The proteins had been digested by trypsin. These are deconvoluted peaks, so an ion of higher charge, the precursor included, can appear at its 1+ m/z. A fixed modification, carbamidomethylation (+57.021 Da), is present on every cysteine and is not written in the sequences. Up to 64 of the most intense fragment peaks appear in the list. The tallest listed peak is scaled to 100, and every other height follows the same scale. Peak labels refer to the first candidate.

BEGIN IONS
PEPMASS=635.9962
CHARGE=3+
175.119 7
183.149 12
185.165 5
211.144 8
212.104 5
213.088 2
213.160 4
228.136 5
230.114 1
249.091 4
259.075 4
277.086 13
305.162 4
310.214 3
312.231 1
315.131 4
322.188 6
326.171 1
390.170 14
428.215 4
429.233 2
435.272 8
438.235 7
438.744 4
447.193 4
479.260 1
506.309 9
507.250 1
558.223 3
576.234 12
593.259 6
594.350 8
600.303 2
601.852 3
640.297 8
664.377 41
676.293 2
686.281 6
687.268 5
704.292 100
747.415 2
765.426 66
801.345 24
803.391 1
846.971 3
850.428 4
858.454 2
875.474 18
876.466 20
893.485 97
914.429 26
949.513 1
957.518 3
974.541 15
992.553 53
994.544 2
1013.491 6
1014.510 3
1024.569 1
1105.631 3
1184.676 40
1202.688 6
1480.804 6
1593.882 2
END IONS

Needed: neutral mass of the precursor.
1904.967 Da, i.e. (m/z − 1.00728) × 3.

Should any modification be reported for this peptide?
Yes, specifically oxidation on M1.

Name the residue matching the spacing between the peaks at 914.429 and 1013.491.
Taking the difference yields 99.062, in agreement with valine (V), residue mass 99.068.

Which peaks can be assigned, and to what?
{"175.119": "y1 +R", "322.188": "y2 +F", "435.272": "y3 +I", "506.309": "y4 +A", "664.377": "y6 +AS", "765.426": "y7 +T", "893.485": "y8 +Q", "992.553": "y9 +V", "1105.631": "y10 +L", "1202.688": "y11 +P", "601.852": "y11^2+", "277.086": "b2 +M[+15.9949]E", "390.170": "b3 +L", "447.193": "b4 +G", "576.234": "b5 +E", "704.292": "b6 +Q", "801.345": "b7 +P", "914.429": "b8 +L", "1013.491": "b9 +V", "305.162": "y2-NH3", "747.415": "y7-H2O", "875.474": "y8-H2O", "876.466": "y8-NH3", "974.541": "y9-H2O", "1184.676": "y11-H2O", "213.088": "b2-CH4SO", "259.075": "b2-H2O", "326.171": "b3-CH4SO", "558.223": "b5-H2O", "640.297": "b6-CH4SO", "686.281": "b6-H2O", "687.268": "b6-NH3", "850.428": "b8-CH4SO", "249.091": "a2", "183.149": "internal PL-CO", "185.165": "internal LV-CO", "211.144": "internal PL", "212.104": "internal QT-H2O", "213.160": "internal LV", "228.136": "internal VQ", "230.114": "internal QT", "310.214": "internal PLV", "315.131": "internal GEQ", "428.215": "internal LGEQ"}

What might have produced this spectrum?
M[+15.9949]ELGEQPLVQTASAIFR
Assignment confidence: 99%